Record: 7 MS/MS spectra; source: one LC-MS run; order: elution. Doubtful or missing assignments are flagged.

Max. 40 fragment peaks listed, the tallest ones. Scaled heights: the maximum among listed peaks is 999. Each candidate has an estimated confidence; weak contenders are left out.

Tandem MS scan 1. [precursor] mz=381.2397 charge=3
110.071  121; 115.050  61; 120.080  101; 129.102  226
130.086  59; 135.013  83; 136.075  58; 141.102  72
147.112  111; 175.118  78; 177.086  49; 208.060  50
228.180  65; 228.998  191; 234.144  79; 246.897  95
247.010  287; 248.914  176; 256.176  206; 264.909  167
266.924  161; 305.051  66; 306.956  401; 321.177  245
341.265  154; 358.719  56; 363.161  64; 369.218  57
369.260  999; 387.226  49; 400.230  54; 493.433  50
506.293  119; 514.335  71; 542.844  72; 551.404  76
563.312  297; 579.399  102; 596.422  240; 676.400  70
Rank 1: RVLPLK(gg)SSK (99%)
Mass error: -0.5 ppm
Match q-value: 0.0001
Protein's organism: Mus musculus
Fragment matches: {"b(3)": 369.260, "y(4)": 563.312, "y(3)": 321.177, "y(1)-H2O": 129.102, "b(2)": 256.176, "a(3)": 341.265, "y(1)": 147.112, "b(5)": 579.399, "b(2)-NH3++": 120.080, "y(2)": 234.144, "a(5)": 551.404, "y(5)": 676.400, "a(2)": 228.180, "y(1)-NH3": 130.086, "y(6)++": 387.226}

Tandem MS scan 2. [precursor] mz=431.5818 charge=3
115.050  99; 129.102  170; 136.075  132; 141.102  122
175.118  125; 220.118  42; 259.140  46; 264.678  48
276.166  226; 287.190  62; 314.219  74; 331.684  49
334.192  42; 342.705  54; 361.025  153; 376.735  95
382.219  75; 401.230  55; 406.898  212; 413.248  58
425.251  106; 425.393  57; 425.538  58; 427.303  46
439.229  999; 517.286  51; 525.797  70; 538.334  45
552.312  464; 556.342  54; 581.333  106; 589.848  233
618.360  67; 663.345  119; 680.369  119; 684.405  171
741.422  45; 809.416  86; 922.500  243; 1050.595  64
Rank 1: KK(gg)LEQLYTR (60%); or K(gg)KLEQLYTR (40%)
Fragment matches for the first candidate: {"y(3)": 439.229, "y(4)": 552.312, "y(7)": 922.500, "y(2)": 276.166, "imm(Y)": 136.075, "y(1)": 175.118, "y(5)": 680.369, "y(5)-NH3": 663.345, "y(6)": 809.416, "y(5)-H2O++": 331.684, "y(2)-NH3": 259.140, "b(5)": 741.422, "y(3)++": 220.118}

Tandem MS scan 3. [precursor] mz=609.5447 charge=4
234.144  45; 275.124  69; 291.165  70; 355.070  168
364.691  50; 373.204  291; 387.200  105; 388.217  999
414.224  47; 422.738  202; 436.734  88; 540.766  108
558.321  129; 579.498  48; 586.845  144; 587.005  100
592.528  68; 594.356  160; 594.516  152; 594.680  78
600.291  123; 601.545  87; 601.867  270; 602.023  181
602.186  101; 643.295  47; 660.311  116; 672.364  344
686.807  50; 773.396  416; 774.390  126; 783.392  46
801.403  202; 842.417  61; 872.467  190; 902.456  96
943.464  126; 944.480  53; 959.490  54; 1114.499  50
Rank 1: KK(gg)EC(cam)LVSSSGNDNTENGLPGSK (80%); or K(gg)KEC(cam)LVSSSGNDNTENGLPGSK (20%)
Protein's organism: Mus musculus
Fragment matches for the first candidate: {"y(4)": 388.217, "b(5)": 773.396, "y(7)": 672.364, "y(8)": 801.403, "b(6)": 872.467, "y(6)": 558.321, "b(4)": 660.311, "b(5)++": 387.200, "y(9)": 902.456, "b(6)++": 436.734, "y(3)": 291.165, "b(7)": 959.490, "y(11)-NH3": 1114.499, "y(8)-H2O": 783.392, "y(2)": 234.144}

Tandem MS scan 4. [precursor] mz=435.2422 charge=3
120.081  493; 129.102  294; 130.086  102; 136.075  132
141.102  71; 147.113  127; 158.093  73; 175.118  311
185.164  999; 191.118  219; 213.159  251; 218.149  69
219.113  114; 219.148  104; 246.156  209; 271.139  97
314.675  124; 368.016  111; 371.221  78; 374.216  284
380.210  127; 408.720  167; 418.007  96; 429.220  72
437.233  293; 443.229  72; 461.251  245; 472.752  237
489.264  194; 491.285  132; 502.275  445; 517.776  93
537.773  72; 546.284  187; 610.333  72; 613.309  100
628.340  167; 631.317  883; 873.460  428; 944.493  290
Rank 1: LVFAK(gg)EQQAR (99%)
Mass error: +0.3 ppm
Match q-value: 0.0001
Protein's organism: Mus musculus
Fragment matches: {"a(2)": 185.164, "y(5)": 631.317, "imm(F)": 120.081, "y(4)": 502.275, "y(6)": 873.460, "y(1)": 175.118, "y(6)++": 437.233, "y(7)": 944.493, "y(3)": 374.216, "b(2)": 213.159, "FAK(gg) internal": 461.251, "y(7)++": 472.752, "FA-CO internal": 191.118, "y(2)": 246.156, "y(8)++": 546.284, "FA internal": 219.113, "y(5)-H2O": 613.309, "y(1)-NH3": 158.093, "AK(gg)E internal": 443.229, "y(8)-NH3++": 537.773}

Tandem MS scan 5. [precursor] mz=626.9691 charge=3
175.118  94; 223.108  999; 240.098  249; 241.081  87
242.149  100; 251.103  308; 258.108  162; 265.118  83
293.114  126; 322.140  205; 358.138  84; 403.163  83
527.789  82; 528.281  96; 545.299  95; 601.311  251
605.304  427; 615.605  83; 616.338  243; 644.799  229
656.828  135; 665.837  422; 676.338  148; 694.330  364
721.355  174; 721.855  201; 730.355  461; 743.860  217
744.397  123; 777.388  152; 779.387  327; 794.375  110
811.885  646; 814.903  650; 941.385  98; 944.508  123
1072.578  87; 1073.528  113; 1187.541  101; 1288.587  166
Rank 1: SYAAVVTNC(cam)HK(gg)NSWK (85%); or SYAAVVTNC(cam)HKNSWK(gg) (15%)
Mass error: +0.6 ppm
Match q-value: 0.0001
Fragment matches for the first candidate: {"a(2)": 223.108, "y(13)++": 814.903, "y(10)++": 694.330, "y(12)++": 779.387, "b(2)": 251.103, "y(9)++": 644.799, "y(11)++": 743.860, "b(3)": 322.140, "y(9)": 1288.587, "y(8)": 1187.541, "AAV internal": 242.149}

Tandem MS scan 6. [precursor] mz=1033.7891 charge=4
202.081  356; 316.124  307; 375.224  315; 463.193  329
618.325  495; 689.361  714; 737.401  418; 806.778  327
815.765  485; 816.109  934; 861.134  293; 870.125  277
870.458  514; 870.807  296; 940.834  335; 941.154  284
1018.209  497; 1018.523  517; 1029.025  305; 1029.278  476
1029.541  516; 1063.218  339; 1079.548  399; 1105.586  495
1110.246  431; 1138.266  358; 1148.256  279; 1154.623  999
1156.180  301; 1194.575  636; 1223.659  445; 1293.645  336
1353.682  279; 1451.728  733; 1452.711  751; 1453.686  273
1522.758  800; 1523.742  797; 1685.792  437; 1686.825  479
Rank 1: SNNFQKPKPTKGKAEAHFSLVHYAGTVDYNIAGWLDK (90%)
Mass error: +7.4 ppm
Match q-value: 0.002
Protein's organism: Mus musculus
Fragment matches: {"y(14)": 1522.758, "y(13)": 1451.728, "y(6)": 689.361, "y(10)": 1194.575, "b(28)+++": 1018.523, "y(5)": 618.325, "p-H2O++++": 1029.278, "y(9)": 1079.548, "b(2)": 202.081, "y(11)": 1293.645, "b(4)": 463.193, "y(3)": 375.224, "b(3)": 316.124}

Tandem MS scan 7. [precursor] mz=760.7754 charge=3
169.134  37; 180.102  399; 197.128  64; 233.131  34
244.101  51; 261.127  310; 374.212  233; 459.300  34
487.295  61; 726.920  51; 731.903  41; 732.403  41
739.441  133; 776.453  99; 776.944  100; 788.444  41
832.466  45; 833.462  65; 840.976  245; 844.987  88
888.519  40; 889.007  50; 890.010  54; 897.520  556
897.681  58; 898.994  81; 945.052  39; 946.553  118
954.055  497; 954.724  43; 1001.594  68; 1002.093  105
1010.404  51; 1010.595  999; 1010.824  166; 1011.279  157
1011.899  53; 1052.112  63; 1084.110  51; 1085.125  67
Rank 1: LM(ox)LLLEVISGERLPRPDKGK (65%); or LM(ox)LLLEVISGERLPKPDRGK (25%)
Fragment matches for the first candidate: {"y(18)++": 1010.595, "y(16)++": 897.520, "y(17)++": 954.055, "b(2)": 261.127, "y(15)++": 840.976, "b(3)": 374.212, "p-CH4SO+++": 739.441, "y(18)-NH3++": 1002.093, "y(14)++": 776.453, "y(18)-H2O++": 1001.594, "b(2)-CH4SO": 197.128, "y(19)-CH4SO++": 1052.112, "b(4)": 487.295, "y(19)++": 1084.110, "y(13)++": 726.920, "y(16)-NH3++": 889.007, "y(15)-NH3++": 832.466, "y(16)-H2O++": 888.519, "y(17)-H2O++": 945.052, "a(4)": 459.300, "a(2)": 233.131}

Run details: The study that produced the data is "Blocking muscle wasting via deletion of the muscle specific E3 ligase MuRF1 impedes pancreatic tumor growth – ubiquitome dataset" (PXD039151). This one is from Mus musculus. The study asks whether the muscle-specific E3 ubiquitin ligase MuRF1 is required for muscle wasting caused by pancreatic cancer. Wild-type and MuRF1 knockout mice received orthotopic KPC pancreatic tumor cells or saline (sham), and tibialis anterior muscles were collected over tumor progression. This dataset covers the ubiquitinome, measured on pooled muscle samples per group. Experimental condition: material: tibialis anterior muscle (pooled); extract: diGly (K-ε-GG) ubiquitin remnant peptide enrichment. Proteolysis was carried out with trypsin. The spectra come from Orbitrap Fusion Lumos, and fragmentation was by HCD.